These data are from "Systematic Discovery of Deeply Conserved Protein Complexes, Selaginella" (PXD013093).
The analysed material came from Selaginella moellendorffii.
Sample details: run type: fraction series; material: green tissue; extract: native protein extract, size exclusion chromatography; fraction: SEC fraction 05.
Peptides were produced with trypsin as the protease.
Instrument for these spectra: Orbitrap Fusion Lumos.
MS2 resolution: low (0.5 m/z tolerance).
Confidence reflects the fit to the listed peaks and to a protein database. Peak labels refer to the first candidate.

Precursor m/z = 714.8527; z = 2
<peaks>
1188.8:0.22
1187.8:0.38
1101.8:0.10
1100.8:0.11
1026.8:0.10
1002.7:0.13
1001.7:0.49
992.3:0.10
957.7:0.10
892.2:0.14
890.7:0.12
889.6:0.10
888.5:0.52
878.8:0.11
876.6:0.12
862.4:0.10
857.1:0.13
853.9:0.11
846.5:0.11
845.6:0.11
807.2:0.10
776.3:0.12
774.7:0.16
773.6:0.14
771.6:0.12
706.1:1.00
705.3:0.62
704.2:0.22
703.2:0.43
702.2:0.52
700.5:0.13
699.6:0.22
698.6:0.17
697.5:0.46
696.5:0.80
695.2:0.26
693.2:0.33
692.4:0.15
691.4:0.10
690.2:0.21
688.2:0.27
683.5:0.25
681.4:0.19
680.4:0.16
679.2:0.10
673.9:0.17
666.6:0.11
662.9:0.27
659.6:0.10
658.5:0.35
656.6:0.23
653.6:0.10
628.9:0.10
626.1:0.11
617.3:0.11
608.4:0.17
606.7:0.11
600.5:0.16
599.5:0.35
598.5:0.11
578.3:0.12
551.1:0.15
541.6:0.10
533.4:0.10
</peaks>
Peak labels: b5 at 541.6, y10^2 at 551.1, b6 at 656.6, y6 at 658.5, y6 M+1 at 659.6, precursor-H2O^2 at 706.1, b7 at 771.6, y7 at 773.6, y8 at 888.5, y8 M+1 at 889.6, y9 at 1001.7, y9 M+1 at 1002.7, y10 at 1100.8, y11 at 1187.8, y11 M+1 at 1188.8
Shortlist:
1. LQSVLDDPDAAER (secure)
Mods: none | Precursor mass error: +1.1 ppm | Matched intensity: 30% | Bonds covered: 6 of 12 | Observed mass: 1427.691 Da | Residues the ladder does not order: L1-Q2, P8-R13